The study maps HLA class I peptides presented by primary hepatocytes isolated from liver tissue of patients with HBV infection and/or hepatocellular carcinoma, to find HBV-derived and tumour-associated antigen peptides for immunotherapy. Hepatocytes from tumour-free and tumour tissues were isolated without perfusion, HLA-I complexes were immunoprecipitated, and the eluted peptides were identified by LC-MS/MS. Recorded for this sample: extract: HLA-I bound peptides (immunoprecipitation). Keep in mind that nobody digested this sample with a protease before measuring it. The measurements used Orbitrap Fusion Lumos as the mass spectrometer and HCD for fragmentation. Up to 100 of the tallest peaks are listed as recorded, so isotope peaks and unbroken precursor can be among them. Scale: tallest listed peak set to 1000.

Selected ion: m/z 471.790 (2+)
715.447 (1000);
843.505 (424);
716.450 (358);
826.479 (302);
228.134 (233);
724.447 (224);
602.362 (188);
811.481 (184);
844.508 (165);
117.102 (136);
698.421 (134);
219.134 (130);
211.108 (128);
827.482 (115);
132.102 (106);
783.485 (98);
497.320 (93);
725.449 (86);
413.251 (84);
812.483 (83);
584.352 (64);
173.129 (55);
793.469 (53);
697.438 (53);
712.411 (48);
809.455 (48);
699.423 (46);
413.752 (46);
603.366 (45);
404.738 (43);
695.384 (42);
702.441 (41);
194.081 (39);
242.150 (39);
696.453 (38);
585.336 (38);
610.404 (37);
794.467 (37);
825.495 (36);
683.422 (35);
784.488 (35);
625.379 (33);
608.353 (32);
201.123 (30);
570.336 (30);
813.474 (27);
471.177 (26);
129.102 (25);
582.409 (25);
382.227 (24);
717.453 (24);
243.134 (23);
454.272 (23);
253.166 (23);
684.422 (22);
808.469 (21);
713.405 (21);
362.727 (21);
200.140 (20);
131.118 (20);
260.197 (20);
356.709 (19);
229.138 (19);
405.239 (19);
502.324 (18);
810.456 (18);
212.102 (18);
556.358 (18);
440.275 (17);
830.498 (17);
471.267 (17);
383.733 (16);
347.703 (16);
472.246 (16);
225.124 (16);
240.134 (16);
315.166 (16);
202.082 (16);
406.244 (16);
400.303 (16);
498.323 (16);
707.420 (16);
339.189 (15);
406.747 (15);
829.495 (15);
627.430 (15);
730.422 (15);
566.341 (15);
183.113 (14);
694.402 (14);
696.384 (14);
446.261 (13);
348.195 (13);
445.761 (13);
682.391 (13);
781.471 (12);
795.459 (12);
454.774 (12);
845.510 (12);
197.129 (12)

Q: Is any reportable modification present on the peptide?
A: No, there is none to report.

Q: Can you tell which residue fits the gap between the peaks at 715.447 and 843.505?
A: Gap: 128.058 | Match: glutamine (Q) | Residue mass: 128.059

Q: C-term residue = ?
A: Leucine or isoleucine, i.e. L/I.

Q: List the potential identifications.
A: VQLRLNSI, high, 99%

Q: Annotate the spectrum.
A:
  132.102 y1
  200.140 a2
  201.123 y2-H2O
  202.082 int NS
  211.108 b2-NH3
  219.134 y2
  228.134 b2
  229.138 b2 13C
  242.150 int QL
  315.166 y3-H2O
  362.727 b6++
  413.251 y7-H2O++
  413.752 y7-H2O++ 13C
  446.261 y4
  471.267 int RLNS
  497.320 b4
  498.323 b4 13C
  582.409 a5
  584.352 y5-H2O
  585.336 y5-NH3
  602.362 y5
  603.366 y5 13C
  610.404 b5
  696.453 a6
  697.438 y6-H2O
  698.421 y6-NH3
  699.423 y6-NH3 13C
  707.420 b6-NH3
  715.447 y6
  716.450 y6 13C
  717.453 y6 13C2
  724.447 b6
  725.449 b6 13C
  783.485 a7
  784.488 a7 13C
  793.469 b7-H2O
  794.467 b7-H2O 13C
  811.481 b7
  812.483 b7 13C
  825.495 y7-H2O
  826.479 y7-NH3
  827.482 y7-NH3 13C
  843.505 y7
  844.508 y7 13C
  845.510 y7 13C2

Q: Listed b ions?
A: b2, b4, b5, b6 and b7.

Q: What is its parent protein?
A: Serine/threonine-protein phosphatase 2A 65 kDa regulatory subunit A alpha isoform (PPP2R1A, P30153), residues 25 to 32 (other genes whose proteins hold it: 1).

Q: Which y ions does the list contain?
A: y1, y2, y4, y5, y6 and y7.